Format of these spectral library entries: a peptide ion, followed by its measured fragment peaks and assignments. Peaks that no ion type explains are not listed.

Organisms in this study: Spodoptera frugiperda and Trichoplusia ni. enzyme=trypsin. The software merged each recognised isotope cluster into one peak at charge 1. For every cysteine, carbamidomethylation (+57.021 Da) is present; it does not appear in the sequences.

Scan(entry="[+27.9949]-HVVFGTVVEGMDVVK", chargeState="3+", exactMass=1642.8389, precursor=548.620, productMz=[120.081, 147.114, 166.061, 201.123, 229.119, 246.183, 265.130, 364.195, 511.269, 568.287, 648.343, 651.326, 669.339, 750.394, 777.385, 876.448], RelativeIntensity=[98, 16, 9, 11, 10, 9, 34, 38, 23, 12, 63, 100, 25, 36, 87, 36], assignment=["imm(F)", "y1", "b1", "internal TV", "internal VE", "y2", "b2", "b3", "b4", "b5", "y6", "b6-H2O", "b6", "b7-H2O", "y7", "y8"])
Confidence: 85%

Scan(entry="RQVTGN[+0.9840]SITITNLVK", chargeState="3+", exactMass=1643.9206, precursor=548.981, productMz=[129.102, 147.113, 187.144, 197.130, 215.139, 329.183, 428.248, 485.287, 542.303, 543.318, 574.357, 657.341, 687.440, 726.351, 744.366, 788.488, 829.451, 857.451], RelativeIntensity=[5, 7, 17, 6, 17, 6, 5, 6, 7, 8, 43, 31, 31, 42, 100, 78, 6, 17], assignment=["y1-H2O", "y1", "internal IT-CO", "internal IT-H2O", "internal IT", "internal QVT", "internal TNLV", "b4", "b5", "y10-H2O²⁺", "y5", "b6", "y6", "b7-H2O", "b7", "y7", "a8", "b8"])
Confidence: 99%

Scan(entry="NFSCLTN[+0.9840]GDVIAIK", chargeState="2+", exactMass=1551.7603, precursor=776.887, productMz=[120.081, 130.086, 133.043, 147.113, 234.124, 245.092, 248.070, 260.198, 262.119, 331.142, 331.234, 349.151, 444.317, 491.173, 509.183, 543.389, 715.438, 830.464, 931.511, 1044.595, 1204.624, 1291.662], RelativeIntensity=[20, 5, 6, 12, 79, 14, 18, 9, 60, 13, 30, 11, 17, 6, 5, 14, 23, 56, 100, 42, 30, 53], assignment=["imm(F)", "y1-NH3", "imm(C(cam))", "y1", "a2", "b2-NH3", "internal SC", "y2", "b2", "b3-H2O", "y3", "b3", "y4", "b4-H2O", "b4", "y5", "y7", "y8", "y9", "y10", "y11", "y12"])
Confidence: 99%